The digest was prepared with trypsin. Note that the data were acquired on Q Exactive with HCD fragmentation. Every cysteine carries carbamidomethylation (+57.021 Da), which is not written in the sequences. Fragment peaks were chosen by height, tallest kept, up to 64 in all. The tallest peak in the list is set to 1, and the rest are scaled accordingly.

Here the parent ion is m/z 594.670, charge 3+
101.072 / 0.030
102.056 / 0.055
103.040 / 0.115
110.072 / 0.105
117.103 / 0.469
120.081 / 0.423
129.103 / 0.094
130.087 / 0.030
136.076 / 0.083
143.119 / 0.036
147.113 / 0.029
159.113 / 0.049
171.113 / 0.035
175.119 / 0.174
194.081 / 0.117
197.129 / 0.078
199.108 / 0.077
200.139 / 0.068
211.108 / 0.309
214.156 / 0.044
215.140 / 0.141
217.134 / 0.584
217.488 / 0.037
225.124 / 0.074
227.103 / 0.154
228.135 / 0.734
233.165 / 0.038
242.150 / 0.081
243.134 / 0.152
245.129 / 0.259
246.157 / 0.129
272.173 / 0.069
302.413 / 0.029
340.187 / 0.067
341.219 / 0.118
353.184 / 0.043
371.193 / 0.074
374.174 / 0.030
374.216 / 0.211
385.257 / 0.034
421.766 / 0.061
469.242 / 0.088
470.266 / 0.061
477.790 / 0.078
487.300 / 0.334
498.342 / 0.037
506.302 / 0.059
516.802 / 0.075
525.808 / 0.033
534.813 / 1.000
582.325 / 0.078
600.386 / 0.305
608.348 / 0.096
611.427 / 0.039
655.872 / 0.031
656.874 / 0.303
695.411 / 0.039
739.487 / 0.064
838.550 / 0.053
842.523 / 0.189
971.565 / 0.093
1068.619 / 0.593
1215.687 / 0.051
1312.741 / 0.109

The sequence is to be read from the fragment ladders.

The precursor appears at m/z 594.670 with charge 3+; its neutral mass is 1780.988 Da.

The y ions, taken from the C-terminus, build up from water plus a proton (19.018):
y1 175.119: +156.101 = R
y2 246.157: +71.038 = A
y3 374.216: +128.059 = Q
y4 487.300: +113.084 = L/I
y5 600.386: +113.086 = L/I
y ion 842.523: +242.137 = a mass that would fit E + L/I, or K + N
y ion 971.565: +129.042 = E
y ion 1068.619: +97.054 = P
y ion 1215.687: +147.068 = F
y ion 1312.741: +97.054 = P
MH+ minus the last y ion: 469.25 = an unread stretch

Reading from the N-terminal end, the b series starts at a proton (1.007):
b2 228.135: +227.128 = a mass that would fit A + R, or L/I + N, or Q + V
b3 341.219: +113.084 = L/I
b4 470.266: +129.047 = E

The steps fix [gap 227.128]LEPFPE[gap 242.137]LLQAR, where a mass stands for residues that they leave open. Read L as L or I.

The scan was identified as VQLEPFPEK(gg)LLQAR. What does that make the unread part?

VQ weighs 227.127, for the gap of 227.128.
K(gg) weighs 242.138, for the gap of 242.137.
Calculated mass 1780.984 Da; observed 1780.988 Da.

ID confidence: firm
Peak labels: 101.072 -> immonium Q; 102.056 -> immonium E; 120.081 -> immonium F; 175.119 -> y1; 199.108 -> int(EP-CO); 200.139 -> a2; 211.108 -> b2-NH3; 214.156 -> int(QL-CO); 215.140 -> int(LE-CO); 217.134 -> int(PF-CO); 225.124 -> int(LE-H2O); 227.103 -> int(EP); 228.135 -> b2; 242.150 -> int(QL); 243.134 -> int(LE); 245.129 -> int(PF); 246.157 -> y2; 340.187 -> int(LEP); 341.219 -> b3; 353.184 -> int(QLE-H2O); 371.193 -> int(QLE); 374.174 -> int(EPF); 374.216 -> y3; 421.766 -> y6^2+; 469.242 -> int(PEK(gg)); 470.266 -> b4; 487.300 -> y4; 525.808 -> y8-H2O^2+; 534.813 -> y8^2+; 582.325 -> int(PEK(gg)L); 600.386 -> y5; 608.348 -> y9^2+; 656.874 -> y10^2+; 695.411 -> int(PEK(gg)LL); 842.523 -> y6; 971.565 -> y7; 1068.619 -> y8; 1215.687 -> y9; 1312.741 -> y10